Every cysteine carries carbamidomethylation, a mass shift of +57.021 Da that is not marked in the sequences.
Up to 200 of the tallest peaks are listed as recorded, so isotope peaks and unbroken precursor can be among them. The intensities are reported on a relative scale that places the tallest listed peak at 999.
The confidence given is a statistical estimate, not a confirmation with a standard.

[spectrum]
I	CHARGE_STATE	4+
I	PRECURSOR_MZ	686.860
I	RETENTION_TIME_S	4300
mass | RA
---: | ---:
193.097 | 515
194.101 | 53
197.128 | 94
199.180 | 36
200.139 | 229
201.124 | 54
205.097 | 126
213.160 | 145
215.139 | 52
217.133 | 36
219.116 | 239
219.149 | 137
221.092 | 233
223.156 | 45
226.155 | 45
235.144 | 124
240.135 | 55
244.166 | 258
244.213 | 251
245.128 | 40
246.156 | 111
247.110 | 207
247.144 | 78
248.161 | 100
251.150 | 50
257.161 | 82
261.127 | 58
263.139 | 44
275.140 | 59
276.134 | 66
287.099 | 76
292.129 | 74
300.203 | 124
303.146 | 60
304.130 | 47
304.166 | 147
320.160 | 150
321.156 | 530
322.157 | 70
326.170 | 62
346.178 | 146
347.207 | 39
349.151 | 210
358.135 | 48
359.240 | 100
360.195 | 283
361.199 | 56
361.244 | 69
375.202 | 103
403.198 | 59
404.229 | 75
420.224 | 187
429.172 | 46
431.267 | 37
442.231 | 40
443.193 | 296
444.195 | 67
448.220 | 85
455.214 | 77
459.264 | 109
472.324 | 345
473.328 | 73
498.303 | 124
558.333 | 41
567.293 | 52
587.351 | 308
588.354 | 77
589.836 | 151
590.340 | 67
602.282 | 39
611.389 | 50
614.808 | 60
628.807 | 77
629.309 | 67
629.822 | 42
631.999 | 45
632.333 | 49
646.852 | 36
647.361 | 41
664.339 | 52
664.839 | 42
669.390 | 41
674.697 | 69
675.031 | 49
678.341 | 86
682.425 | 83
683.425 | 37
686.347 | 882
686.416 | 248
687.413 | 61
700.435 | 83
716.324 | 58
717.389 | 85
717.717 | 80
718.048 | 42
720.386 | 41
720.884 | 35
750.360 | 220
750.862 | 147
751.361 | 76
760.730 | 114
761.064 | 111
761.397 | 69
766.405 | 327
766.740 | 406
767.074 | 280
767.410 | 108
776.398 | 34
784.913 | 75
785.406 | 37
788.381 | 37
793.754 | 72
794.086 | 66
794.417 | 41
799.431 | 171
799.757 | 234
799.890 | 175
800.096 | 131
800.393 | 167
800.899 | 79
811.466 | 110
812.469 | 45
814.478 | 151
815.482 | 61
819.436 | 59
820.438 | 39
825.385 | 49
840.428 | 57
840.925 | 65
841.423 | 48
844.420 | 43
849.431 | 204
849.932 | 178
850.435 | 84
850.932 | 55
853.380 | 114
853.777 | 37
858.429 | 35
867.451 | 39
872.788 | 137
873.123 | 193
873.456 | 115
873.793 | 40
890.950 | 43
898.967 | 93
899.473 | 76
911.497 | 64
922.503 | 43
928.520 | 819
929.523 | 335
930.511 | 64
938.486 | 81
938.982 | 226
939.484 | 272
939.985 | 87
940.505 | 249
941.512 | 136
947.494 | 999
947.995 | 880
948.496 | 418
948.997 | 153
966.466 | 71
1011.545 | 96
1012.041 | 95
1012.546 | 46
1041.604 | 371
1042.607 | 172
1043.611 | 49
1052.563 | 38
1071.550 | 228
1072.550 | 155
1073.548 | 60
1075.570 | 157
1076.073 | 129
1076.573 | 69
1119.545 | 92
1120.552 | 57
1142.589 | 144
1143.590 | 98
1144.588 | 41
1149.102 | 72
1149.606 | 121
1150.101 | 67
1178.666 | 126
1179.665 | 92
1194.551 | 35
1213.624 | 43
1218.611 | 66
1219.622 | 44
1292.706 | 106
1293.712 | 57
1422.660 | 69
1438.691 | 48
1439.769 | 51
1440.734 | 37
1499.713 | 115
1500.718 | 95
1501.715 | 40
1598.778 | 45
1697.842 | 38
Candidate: GAGYVFGAKPVEEFNHINNIDLIAR
Posterior probability: 99%
Modified residues: none | Source protein: Serine/threonine-protein phosphatase (EHI_147500, C4M6M6) | Taxon: Entamoeba histolytica | Neutral mass: 2743.411 Da | Order not shown by the fragments: G1-A2, G7-A8, A24-R25
Peaks accounted for: 193.097 int(GY-CO), 194.101 int(GY-CO) 13C, 197.128 int(PV), 200.139 int(AK), 205.097 int(FG), 219.149 int(VF-CO), 221.092 int(GY), 223.156 int(HI-CO), 226.155 int(KP), 235.144 int(YV-CO), 246.156 y2, 247.144 int(VF), 251.150 int(HI), 257.161 int(GAK), 263.139 int(YV), 276.134 int(FGA), 292.129 int(AGY), 304.166 int(VFG), 320.160 int(GYV), 321.156 a4, 322.157 a4 13C, 326.170 int(PVE), 349.151 b4, 359.240 y3, 375.202 int(VFGA), 404.229 int(FGAK), 420.224 a5, 448.220 b5, 455.214 int(PVEE), 472.324 y4, 473.328 y4 13C, 587.351 y5, 588.354 y5 13C, 589.836 y10++, 590.340 y10++ 13C, 602.282 int(PVEEF), 631.999 y16+++, 632.333 y16+++ 13C, 646.852 y11++, 674.697 y17+++, 675.031 y17+++ 13C, 682.425 y6-H2O, 683.425 y6-H2O 13C, 700.435 y6, 716.324 int(PVEEFN), 717.389 y19+++, 717.717 y19+++ 13C, 718.048 y19+++ 13C2, 720.386 y12++, 720.884 y12++ 13C, 766.405 y20+++, 766.740 y20+++ 13C, 767.074 y20+++ 13C2, 767.410 y20+++ 13C3, 776.398 y13-NH3++, 784.913 y13++, 799.431 y21+++, 814.478 y7, 815.482 y7 13C, 840.428 y14-H2O++, 840.925 y14-NH3++, 841.423 y14-NH3++ 13C, 849.431 y14++, 849.932 y14++ 13C, 850.435 y14++ 13C2, 850.932 y14++ 13C3, 853.777 y22+++, 872.788 y23+++, 873.123 y23+++ 13C, 873.456 y23+++ 13C2, 873.793 y23+++ 13C3, 898.967 y15++, 899.473 y15++ 13C, 911.497 y8-NH3, 928.520 y8, 929.523 y8 13C, 938.486 y16-H2O++, 938.982 y16-NH3++, 939.484 y16-NH3++ 13C, 939.985 y16-NH3++ 13C2, 947.494 y16++, 947.995 y16++ 13C, 948.496 y16++ 13C2, 948.997 y16++ 13C3, 1011.545 y17++, 1012.041 y17++ 13C, 1012.546 y17++ 13C2, 1041.604 y9, 1042.607 y9 13C, 1043.611 y9 13C2, 1075.570 y19++, 1076.073 y19++ 13C, 1076.573 y19++ 13C2, 1149.102 y20++, 1149.606 y20++ 13C, 1150.101 y20++ 13C2, 1178.666 y10, 1179.665 y10 13C, 1292.706 y11, 1293.712 y11 13C, 1439.769 y12

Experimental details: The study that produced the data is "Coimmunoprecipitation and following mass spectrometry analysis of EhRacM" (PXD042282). Organism of origin: Entamoeba histolytica HM-1:IMSS. Conditions of this sample: strain: HM-1:IMSS; material: trophozoites; genotype: empty vector (pEhEx-HA mock); treatment: DSP crosslinking; medium: BIS medium; extract: anti-HA co-immunoprecipitation eluate. Protein cleavage by trypsin. Acquisition instrument: Orbitrap Fusion Lumos.